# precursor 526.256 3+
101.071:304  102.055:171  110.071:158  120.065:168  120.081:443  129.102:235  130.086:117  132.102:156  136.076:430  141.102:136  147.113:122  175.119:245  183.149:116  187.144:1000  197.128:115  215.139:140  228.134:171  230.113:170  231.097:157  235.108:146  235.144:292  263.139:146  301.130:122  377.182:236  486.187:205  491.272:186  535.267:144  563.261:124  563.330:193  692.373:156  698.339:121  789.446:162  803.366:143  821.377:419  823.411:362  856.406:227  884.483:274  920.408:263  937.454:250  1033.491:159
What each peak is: 175.119 y1 +R, 920.408 y7, 1033.491 y8 +L, 215.139 b2 +TL, 856.406 y7-CH4SO, 197.128 b2-H2O, 187.144 a2, 102.055 imm. E, 110.071 imm. H, 120.081 imm. F
Peptide matches:
1) TLGSNALNEFM[Oxidation]HAR	90%
Chemical formula: C66H105N21O22S | Cleavages seen: 4 of 13 | Observed mass: 1575.746 Da

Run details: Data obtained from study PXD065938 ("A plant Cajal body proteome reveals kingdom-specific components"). Organism of origin: Nicotiana benthamiana. Recorded for this sample: material: leaf nuclear fractions and isolated Cajal bodies; extract: fluorescence-activated sorted nuclei and particles, crosslink reversed; method: label-free, Orbitrap Exploris 480, top20 HCD; pooled peak list. Digestion of the proteins employed trypsin. Fragments with a clear isotope pattern were recalculated as singly charged ions.